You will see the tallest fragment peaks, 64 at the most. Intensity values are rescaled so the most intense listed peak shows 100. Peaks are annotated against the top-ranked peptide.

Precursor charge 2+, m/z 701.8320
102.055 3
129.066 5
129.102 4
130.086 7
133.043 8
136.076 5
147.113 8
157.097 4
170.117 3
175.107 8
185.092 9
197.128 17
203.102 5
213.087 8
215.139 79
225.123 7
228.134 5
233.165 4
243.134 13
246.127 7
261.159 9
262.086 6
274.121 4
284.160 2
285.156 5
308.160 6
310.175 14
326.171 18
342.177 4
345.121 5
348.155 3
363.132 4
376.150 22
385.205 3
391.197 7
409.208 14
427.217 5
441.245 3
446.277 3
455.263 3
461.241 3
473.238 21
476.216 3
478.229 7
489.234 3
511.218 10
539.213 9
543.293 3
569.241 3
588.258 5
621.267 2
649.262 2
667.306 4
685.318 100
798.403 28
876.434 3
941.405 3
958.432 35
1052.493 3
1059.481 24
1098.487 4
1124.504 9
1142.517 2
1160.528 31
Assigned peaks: y1 (147.113), y2 (310.175), y3 (473.238), y5 (685.318), y6 (798.403), y7 (958.432), y8 (1059.481), y9 (1160.528), b2 (243.134), y1-H2O (129.102), y1-NH3 (130.086), y5-H2O (667.306), y7-NH3 (941.405), y9-H2O (1142.517), b2-H2O (225.123), b3-H2O (326.171), b4-H2O (427.217), a1 (102.055), a2 (215.139), int. TT-CO (175.107), int. PD-CO (185.092), int. TT (203.102), int. PD (213.087), int. C[Carbamidomethyl]L-CO (246.127), int. TC[Carbamidomethyl] (262.086), int. C[Carbamidomethyl]L (274.121), int. TTC[Carbamidomethyl]-H2O (345.121), int. TTC[Carbamidomethyl] (363.132), int. PDY (376.150), int. ITTC[Carbamidomethyl] (476.216), int. LPDY (489.234), int. PDYY (539.213), immonium C(cam) (133.043), immonium Y (136.076)
Interpretation: EITTC[Carbamidomethyl]LPDYYK
Probability correct: 99%
Molecular formula: C63H95N13O21S
Mass error: +0.6 ppm
Share of listed intensity explained: 77%
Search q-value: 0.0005
Order not fixed by the main ion series: E1-I2, P7-D8

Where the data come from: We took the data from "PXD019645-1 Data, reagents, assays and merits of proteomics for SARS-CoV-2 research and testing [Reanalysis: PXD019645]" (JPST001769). Peptides were generated by digestion with trypsin. Acquired on Orbitrap Fusion Lumos.